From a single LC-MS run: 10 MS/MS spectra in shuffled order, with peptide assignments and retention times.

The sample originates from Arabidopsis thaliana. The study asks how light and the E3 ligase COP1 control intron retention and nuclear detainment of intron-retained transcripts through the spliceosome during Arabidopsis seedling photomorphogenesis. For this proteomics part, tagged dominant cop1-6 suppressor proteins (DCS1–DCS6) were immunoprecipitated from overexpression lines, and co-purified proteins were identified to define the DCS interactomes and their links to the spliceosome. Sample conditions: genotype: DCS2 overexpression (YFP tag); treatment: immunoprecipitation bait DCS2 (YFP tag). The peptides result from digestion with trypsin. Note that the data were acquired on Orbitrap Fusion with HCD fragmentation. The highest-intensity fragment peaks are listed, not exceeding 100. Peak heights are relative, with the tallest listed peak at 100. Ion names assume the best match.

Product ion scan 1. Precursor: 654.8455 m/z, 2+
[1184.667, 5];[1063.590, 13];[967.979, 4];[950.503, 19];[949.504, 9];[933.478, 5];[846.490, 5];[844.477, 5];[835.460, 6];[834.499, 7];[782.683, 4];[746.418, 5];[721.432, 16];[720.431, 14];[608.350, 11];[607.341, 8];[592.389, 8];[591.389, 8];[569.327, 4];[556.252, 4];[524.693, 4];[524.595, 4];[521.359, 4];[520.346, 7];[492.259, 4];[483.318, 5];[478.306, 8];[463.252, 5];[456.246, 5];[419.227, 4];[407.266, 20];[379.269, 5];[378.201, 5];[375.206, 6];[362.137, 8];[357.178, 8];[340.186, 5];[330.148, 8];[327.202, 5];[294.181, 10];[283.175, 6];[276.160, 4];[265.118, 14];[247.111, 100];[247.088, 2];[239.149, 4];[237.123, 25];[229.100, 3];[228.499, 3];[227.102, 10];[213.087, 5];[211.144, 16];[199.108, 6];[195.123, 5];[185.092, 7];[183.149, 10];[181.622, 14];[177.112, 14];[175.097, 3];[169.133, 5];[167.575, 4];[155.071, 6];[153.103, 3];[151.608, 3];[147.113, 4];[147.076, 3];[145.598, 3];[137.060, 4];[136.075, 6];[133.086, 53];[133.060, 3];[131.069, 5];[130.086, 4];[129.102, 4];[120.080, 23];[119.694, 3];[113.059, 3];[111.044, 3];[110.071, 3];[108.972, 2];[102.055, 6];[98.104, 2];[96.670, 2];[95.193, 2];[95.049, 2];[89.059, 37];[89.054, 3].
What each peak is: y2 (247.111), y3 (362.137), b2 (211.144), b4 (407.266), b5 (520.346), b6 (591.389), b7 (720.431), y2-H2O (229.100), a2 (183.149), a4 (379.269), PPV internal (294.181), ELN internal (357.178), PPVLA internal (478.306), PPVLAE internal (607.341), imm E (102.055)
Best match: IPPVLAELNDPM (confidence 0.99)
tR = 110.2 min

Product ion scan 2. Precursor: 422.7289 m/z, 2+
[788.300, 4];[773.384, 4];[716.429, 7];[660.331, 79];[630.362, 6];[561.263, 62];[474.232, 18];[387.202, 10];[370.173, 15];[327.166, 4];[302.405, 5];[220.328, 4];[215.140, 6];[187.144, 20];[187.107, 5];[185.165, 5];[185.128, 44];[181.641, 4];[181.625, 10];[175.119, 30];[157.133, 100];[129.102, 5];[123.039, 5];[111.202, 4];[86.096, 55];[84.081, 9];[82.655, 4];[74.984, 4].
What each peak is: y1 (175.119), y3 (387.202), y4 (474.232), y5 (561.263), y6 (660.331), b2 (185.128), y3-NH3 (370.173), a2 (157.133), VS internal (187.107), imm L/I (86.096)
Best match: AIVSSPDR (confidence 0.99)
tR = 21.0 min

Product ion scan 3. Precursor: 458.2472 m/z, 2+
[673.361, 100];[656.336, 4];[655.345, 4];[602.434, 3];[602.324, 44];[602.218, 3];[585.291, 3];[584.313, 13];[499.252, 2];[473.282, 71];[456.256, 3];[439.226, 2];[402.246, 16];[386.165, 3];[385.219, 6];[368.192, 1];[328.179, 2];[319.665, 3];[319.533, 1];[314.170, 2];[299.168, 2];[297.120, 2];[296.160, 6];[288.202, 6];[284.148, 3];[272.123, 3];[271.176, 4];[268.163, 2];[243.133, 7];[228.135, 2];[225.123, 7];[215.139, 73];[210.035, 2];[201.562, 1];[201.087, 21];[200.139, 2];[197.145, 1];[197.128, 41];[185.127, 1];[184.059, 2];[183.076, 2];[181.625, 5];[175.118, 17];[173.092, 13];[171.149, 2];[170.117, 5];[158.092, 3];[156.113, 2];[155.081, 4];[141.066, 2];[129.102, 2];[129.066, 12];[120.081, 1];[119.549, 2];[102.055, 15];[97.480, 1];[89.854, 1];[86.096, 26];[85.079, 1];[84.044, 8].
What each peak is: y1 (175.118), y2 (288.202), y3 (402.246), y4 (473.282), y5 (602.324), y6 (673.361), b2 (243.133), b3 (314.170), y1-NH3 (158.092), y2-NH3 (271.176), y3-NH3 (385.219), y4-NH3 (456.256), y5-H2O (584.313), y5-NH3 (585.291), y6-H2O (655.345), y6-NH3 (656.336), y6-H2O^2 (328.179), b2-H2O (225.123), b3-H2O (296.160), a1 (102.055), a2 (215.139), AE-CO internal (173.092), AE-H2O internal (183.076), IA internal (185.127), NL-CO internal (200.139), AE internal (201.087), NL internal (228.135), AEA internal (272.123), ANL internal (299.168), AEAN internal (386.165), imm E-H2O (84.044), imm L/I (86.096)
Best match: EIAEANLR (confidence 0.99)
tR = 29.6 min

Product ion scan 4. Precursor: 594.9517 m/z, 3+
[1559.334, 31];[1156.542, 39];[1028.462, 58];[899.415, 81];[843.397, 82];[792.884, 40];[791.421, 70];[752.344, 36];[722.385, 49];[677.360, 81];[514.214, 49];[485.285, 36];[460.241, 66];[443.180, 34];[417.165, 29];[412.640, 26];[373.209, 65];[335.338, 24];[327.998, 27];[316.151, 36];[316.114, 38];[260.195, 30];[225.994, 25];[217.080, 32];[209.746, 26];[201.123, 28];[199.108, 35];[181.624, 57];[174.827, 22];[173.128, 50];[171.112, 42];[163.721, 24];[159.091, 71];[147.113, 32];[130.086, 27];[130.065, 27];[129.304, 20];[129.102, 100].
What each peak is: y1 (147.113), y3 (373.209), y4 (460.241), y6 (752.344), y7 (899.415), y8 (1028.462), y9 (1156.542), y13^2 (792.884), y14^2 (843.397), b2 (199.108), b4 (443.180), b5 (514.214), y1-H2O (129.102), y1-NH3 (130.086), a2 (171.112), TD internal (217.080), DEA internal (316.114)
Best match: PTDEALKEFYESPEK (confidence 0.99)
tR = 61.2 min

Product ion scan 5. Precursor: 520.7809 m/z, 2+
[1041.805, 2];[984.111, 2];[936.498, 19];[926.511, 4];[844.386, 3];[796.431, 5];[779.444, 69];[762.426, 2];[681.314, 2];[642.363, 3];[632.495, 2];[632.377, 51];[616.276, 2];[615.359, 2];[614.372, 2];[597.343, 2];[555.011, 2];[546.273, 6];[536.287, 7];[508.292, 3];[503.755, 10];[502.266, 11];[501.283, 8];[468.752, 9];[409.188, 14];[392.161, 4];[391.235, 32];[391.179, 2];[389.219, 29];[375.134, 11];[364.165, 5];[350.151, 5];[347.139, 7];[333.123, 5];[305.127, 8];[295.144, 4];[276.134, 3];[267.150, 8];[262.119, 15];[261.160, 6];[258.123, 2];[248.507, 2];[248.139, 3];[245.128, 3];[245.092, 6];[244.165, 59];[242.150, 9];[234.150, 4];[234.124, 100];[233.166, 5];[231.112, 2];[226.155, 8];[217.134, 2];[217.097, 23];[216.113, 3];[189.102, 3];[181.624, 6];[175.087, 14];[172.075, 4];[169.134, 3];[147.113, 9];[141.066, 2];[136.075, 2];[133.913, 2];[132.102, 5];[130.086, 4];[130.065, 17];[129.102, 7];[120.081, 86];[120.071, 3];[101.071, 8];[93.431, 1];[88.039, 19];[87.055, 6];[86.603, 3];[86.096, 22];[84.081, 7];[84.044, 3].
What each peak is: y1 (147.113), y2 (244.165), y3 (391.235), y5 (632.377), y6 (779.444), y7 (926.511), b2 (262.119), b3 (409.188), y1-H2O (129.102), y1-NH3 (130.086), y2-H2O (226.155), y4-H2O (501.283), y4-NH3 (502.266), y6-NH3 (762.426), b2-NH3 (245.092), b3-H2O (391.179), b3-NH3 (392.161), a1 (87.055), a2 (234.124), FP-CO internal (217.134), FL-CO internal (233.166), LQ internal (242.150), FP internal (245.128), QF-CO internal (248.139), FL internal (261.160), FF-CO internal (267.150), QF internal (276.134), FF internal (295.144), FLQ internal (389.219), FFLQ internal (536.287), imm Q-NH3 (84.044), imm K-NH3 (84.081), imm L/I (86.096), imm Q (101.071), imm F (120.081)
Best match: NFFLQFPK (confidence 0.99)
tR = 95.7 min

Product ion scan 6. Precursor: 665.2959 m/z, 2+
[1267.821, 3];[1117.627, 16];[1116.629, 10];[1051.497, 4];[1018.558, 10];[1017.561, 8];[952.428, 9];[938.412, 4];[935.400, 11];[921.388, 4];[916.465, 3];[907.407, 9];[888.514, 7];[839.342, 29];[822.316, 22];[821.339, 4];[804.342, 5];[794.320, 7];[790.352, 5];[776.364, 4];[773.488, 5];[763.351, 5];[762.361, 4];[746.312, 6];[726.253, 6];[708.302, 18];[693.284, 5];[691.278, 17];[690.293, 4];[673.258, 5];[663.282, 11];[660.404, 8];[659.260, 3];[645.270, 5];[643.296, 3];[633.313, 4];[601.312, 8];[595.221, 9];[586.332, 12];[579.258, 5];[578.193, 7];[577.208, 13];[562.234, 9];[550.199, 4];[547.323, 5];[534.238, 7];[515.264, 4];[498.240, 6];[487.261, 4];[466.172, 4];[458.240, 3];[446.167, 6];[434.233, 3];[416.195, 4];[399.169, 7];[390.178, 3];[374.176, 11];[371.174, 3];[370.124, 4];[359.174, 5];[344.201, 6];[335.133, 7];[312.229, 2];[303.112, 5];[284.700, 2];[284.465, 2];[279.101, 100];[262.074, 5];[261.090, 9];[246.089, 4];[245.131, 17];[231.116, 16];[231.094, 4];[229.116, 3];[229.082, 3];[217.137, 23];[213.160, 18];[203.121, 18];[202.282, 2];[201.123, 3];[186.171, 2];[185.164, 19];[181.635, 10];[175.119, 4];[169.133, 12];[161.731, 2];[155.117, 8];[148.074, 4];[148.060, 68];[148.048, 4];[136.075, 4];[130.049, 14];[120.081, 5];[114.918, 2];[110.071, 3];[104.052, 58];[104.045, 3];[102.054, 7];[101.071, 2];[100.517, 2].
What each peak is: y1 (148.060), y2 (279.101), b2 (245.131), b3 (374.176), b6 (708.302), b7 (839.342), b8 (952.428), b9 (1051.497), y1-H2O (130.049), y2-H2O (261.090), y8-H2O (938.412), b6-H2O (690.293), b6-NH3 (691.278), b7-H2O (821.339), b7-NH3 (822.316), b8-NH3 (935.400), a2 (217.137), LV-CO internal (185.164), VM-CO internal (203.121), LV internal (213.160), VM internal (231.116), NM internal (246.089), GNM internal (303.112), YGN internal (335.133), MLV internal (344.201), NML internal (359.174), GNML internal (416.195), NMLV internal (458.240), YGNM internal (466.172), imm E (102.054), imm M (104.052), imm Y (136.075)
Best match: LMEYGNMLVME (confidence 0.99)
tR = 102.9 min

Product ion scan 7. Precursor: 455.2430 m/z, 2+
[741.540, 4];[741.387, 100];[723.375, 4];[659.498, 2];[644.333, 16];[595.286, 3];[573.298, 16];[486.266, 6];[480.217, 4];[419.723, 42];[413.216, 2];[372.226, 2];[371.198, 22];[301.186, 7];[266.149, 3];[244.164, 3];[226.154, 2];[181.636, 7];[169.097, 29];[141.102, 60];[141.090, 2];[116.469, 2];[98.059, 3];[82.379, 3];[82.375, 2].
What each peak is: y2 (244.164), y3 (301.186), y4 (372.226), y6 (486.266), y7 (573.298), y8 (644.333), y9 (741.387), y9^2 (371.198), y10^2 (419.723), b2 (169.097), b3 (266.149), y2-H2O (226.154), y9-H2O (723.375), a2 (141.102)
Best match: APPASGGAGPK (confidence 0.99)
tR = 13.9 min

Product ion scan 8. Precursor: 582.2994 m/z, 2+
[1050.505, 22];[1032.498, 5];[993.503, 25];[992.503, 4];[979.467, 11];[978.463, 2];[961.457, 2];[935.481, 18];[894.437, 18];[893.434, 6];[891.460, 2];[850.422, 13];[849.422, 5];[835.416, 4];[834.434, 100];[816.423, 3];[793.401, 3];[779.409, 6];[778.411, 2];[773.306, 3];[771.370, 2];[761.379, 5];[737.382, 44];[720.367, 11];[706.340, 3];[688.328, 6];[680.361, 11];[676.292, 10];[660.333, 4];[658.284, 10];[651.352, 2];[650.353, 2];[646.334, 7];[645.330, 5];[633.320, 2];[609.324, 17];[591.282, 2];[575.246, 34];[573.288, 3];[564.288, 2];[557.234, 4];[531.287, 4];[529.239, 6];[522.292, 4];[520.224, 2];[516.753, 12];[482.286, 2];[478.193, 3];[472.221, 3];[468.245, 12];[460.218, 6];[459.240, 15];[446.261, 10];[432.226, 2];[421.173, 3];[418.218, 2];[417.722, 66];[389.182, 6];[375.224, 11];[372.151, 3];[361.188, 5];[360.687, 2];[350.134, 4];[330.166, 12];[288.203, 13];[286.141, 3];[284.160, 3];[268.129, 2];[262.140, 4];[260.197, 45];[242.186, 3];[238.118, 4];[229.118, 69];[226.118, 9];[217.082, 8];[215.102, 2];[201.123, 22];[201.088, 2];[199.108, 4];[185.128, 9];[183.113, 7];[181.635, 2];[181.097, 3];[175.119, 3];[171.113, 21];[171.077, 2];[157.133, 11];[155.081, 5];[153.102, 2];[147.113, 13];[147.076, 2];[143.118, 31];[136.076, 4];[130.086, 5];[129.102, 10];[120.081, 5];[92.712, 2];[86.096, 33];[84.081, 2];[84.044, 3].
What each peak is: y1 (147.113), y2 (260.197), y3 (375.224), y4 (446.261), y5 (609.324), y6 (680.361), y7 (737.382), y8 (834.434), y8^2 (417.722), y9 (935.481), y9^2 (468.245), y10 (1050.505), b2 (229.118), b3 (330.166), y1-H2O (129.102), y1-NH3 (130.086), y2-H2O (242.186), y8-H2O (816.423), y9-H2O^2 (459.240), y10-H2O (1032.498), y10-H2O^2 (516.753), b8-H2O (771.370), a2 (201.123), PG internal (155.081), TP-CO internal (171.113), TP-H2O internal (181.097), TP internal (199.108), DT internal (217.082), PGA internal (226.118), YAD internal (350.134), PGAY internal (389.182), AYAD internal (421.173), PGAYA internal (460.218), PGAYAD internal (575.246), imm K-NH3 (84.081), imm L/I (86.096), imm Y (136.076)
Best match: IDTPGAYADLK (confidence 0.99)
tR = 54.2 min

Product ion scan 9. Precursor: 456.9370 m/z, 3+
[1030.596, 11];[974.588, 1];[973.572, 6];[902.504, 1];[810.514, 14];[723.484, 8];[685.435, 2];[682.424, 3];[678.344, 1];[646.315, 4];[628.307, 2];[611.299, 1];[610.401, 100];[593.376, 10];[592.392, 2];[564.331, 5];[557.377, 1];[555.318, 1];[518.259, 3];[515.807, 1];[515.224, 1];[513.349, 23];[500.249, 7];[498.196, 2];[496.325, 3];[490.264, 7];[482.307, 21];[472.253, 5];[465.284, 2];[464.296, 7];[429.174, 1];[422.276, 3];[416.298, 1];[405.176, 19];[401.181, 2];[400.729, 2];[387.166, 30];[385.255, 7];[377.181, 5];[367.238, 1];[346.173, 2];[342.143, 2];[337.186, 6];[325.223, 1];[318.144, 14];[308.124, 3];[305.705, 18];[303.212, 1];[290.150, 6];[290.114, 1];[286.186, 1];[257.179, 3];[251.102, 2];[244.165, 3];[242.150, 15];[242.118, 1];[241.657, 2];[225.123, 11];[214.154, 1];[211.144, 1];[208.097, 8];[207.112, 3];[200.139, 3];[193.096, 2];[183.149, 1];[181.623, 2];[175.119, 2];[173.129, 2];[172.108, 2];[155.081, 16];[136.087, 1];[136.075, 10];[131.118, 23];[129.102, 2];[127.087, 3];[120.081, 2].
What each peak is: y2 (303.212), y3 (416.298), y4 (513.349), y4^2 (257.179), y5 (610.401), y5^2 (305.705), y6 (723.484), y7 (810.514), y8 (973.572), y9 (1030.596), y9^2 (515.807), y10^2 (564.331), b2 (242.150), b6 (646.315), y1-H2O (129.102), y2-NH3 (286.186), y3-NH3^2 (200.139), y4-NH3 (496.325), y5-NH3 (593.376), y10-H2O^2 (555.318), b2-NH3 (225.123), b6-H2O (628.307), a2 (214.154), PG-CO internal (127.087), PG internal (155.081), IP-CO internal (183.149), IP internal (211.144), YS internal (251.102), GYS-H2O internal (290.114), GYS internal (308.124), PGY internal (318.144), PGYS internal (405.176), PPLR internal (464.296), PGYSI internal (518.259), imm Y (136.075)
Best match: LQPGYSIPPLRK (confidence 0.99)
tR = 56.8 min

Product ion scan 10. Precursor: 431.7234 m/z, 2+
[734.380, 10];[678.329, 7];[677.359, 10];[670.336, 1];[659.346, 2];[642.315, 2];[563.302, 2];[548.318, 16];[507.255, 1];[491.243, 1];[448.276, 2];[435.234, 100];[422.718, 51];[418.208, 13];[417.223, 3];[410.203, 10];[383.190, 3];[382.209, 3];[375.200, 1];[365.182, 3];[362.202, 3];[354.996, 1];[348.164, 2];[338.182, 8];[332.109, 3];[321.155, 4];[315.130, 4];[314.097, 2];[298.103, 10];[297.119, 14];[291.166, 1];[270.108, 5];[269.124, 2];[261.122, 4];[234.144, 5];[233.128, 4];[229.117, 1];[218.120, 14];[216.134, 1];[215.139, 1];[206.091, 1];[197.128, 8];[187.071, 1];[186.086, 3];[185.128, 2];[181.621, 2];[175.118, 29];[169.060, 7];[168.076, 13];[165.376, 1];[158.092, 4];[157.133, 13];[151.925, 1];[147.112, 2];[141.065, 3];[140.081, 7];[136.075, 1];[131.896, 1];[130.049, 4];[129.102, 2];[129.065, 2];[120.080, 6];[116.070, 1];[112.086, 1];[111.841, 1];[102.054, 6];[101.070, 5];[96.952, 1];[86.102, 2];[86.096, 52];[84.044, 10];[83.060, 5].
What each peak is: y1 (175.118), y2 (338.182), y3 (435.234), y4 (548.318), y5 (677.359), y6 (734.380), b2 (186.086), b3 (315.130), y2-NH3 (321.155), y3-H2O (417.223), y3-NH3 (418.208), y5-H2O (659.346), b2-H2O (168.076), b2-NH3 (169.060), b3-H2O (297.119), b3-NH3 (298.103), b4-H2O (410.203), b5-H2O (507.255), a1 (101.070), a2 (158.092), precursor-H2O^2 (422.718), GE internal (187.071), PY-CO internal (233.128), PY internal (261.122), imm E-H2O (84.044), imm L/I (86.096), imm E (102.054), imm R-NH3 (112.086), imm Y (136.075)
Best match: QGEIPYR (confidence 0.99)
tR = 28.3 min